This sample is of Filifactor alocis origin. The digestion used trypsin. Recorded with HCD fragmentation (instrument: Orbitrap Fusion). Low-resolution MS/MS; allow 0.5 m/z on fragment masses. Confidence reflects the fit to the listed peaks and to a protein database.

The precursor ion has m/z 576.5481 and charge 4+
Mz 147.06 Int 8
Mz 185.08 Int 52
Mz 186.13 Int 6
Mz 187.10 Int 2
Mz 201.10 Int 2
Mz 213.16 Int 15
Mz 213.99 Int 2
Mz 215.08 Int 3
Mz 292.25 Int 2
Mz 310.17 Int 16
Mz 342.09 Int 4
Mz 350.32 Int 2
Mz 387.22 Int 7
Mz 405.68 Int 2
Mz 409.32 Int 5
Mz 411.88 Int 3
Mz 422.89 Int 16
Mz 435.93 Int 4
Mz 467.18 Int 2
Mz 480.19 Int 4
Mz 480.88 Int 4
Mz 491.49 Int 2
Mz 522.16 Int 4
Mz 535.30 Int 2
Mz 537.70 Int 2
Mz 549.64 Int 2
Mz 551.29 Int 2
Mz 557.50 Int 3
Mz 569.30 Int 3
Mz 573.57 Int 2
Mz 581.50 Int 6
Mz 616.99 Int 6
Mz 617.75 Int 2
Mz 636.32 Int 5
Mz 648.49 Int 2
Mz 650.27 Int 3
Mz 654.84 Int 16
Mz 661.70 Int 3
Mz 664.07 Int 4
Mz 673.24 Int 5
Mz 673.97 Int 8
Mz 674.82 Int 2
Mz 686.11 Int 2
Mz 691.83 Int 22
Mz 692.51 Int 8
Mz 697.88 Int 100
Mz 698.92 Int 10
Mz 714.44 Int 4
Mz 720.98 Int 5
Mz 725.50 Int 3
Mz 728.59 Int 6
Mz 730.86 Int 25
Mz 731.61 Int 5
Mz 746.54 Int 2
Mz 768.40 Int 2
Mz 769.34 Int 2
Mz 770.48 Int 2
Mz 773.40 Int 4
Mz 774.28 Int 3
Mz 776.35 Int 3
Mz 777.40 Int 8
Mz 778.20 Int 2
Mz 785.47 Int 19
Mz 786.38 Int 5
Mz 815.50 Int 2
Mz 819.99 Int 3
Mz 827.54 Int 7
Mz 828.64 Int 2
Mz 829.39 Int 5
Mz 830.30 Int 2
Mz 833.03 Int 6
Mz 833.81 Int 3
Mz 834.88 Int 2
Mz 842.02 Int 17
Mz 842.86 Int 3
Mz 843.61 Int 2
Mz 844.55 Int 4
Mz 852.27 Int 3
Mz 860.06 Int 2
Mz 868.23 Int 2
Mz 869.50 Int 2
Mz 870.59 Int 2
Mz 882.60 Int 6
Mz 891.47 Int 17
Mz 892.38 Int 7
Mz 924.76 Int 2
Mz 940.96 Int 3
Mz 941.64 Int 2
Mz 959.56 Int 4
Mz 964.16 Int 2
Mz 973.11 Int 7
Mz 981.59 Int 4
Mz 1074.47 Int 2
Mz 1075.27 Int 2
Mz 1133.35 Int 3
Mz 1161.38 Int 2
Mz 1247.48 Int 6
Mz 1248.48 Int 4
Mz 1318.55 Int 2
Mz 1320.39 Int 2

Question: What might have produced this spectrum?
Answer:
- LVEIIRGEMTSDDAHNLVYK (99%)

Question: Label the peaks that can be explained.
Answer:
m/z 147.06: y1
m/z 185.08: a2
m/z 213.16: b2
m/z 310.17: y2
m/z 342.09: b3
m/z 409.32: y3
m/z 422.89: y7(2+)
m/z 581.50: y10(2+)
m/z 636.32: y5
m/z 654.84: y17(3+)
m/z 691.83: y18-H2O(3+)
m/z 773.40: y6
m/z 844.55: y7
m/z 891.47: b16(2+)
m/z 959.56: y8
m/z 981.59: y17(2+)

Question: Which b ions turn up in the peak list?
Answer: b2, b3 and b16.